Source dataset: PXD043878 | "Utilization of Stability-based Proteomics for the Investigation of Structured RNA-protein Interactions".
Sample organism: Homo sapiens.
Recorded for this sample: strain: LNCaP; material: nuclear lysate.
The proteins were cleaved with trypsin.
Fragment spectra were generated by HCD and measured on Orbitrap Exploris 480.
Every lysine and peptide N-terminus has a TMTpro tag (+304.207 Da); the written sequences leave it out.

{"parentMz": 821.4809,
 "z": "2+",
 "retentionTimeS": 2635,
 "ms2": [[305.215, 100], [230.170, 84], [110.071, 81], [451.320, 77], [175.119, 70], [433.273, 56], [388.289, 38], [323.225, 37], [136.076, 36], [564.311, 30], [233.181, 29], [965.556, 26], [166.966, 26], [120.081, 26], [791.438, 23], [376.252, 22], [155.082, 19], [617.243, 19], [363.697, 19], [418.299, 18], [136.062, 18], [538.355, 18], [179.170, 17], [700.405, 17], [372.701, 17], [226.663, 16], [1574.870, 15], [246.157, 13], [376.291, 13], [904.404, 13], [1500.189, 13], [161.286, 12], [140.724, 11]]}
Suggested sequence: QMINLAESK
Posterior probability: 0.99
Mods: only the fixed ones; Chemical formula: C59[13C]14H126N14[15N]4O21S; Matched intensity: 32%; Cleavages seen: 6 of 8; Protein's organism: Homo sapiens; Residues the ladder does not order: L5-E7
Ions assigned: 451.320 y(1), 538.355 y(2), 965.556 y(6), 433.273 b(1), 564.311 b(2), 791.438 b(4), 305.215 whole tag